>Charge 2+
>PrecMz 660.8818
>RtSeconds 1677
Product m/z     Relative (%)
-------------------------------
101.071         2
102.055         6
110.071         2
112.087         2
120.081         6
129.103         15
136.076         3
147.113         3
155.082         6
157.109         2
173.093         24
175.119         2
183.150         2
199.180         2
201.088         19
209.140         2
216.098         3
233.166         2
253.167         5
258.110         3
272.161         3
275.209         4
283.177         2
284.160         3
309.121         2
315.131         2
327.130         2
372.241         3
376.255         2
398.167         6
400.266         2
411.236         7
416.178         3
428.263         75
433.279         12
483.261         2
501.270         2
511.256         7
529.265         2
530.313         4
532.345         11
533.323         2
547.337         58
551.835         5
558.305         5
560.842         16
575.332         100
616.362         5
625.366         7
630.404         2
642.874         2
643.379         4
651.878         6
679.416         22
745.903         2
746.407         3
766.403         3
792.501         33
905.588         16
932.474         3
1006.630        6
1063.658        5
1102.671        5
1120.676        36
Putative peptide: AEGGTILFVGTKK - 99%
Formula: C60H101N15O18
Backbone bonds with an ion: 12 of 12
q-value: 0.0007
Measured neutral mass: 1319.749 Da
Peptide ends: one end was not made by the enzyme
Assignments:
1120.676 y11
792.501 y7
173.093 a2
679.416 y6
201.088 b2
905.588 y8
560.842 y11++
129.103 y1-H2O
433.279 y4
532.345 y5
625.366 y12++
511.256 b6-H2O
398.167 b5-H2O
120.081 immonium F
651.878 parent-H2O++
1006.630 y9
102.055 immonium E
551.835 y11-H2O++
1102.671 y11-H2O
616.362 y12-H2O++
1063.658 y10
275.209 y2
272.161 internal GTI
147.113 y1
416.178 b5
258.110 b3
216.098 internal GGT
529.265 b6
376.255 y3
501.270 a6
315.131 b4

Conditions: organism=Desulfofundulus sp. TPOSR. Recorded for this sample: strain: TPOSR (DSM 110707); genome: GCF_011393055.1; material: cells; treatment: lactate (20 mM) as electron donor; time: mid-exponential phase. Digest: trypsin. How were the spectra acquired? On Orbitrap Exploris 480, using HCD.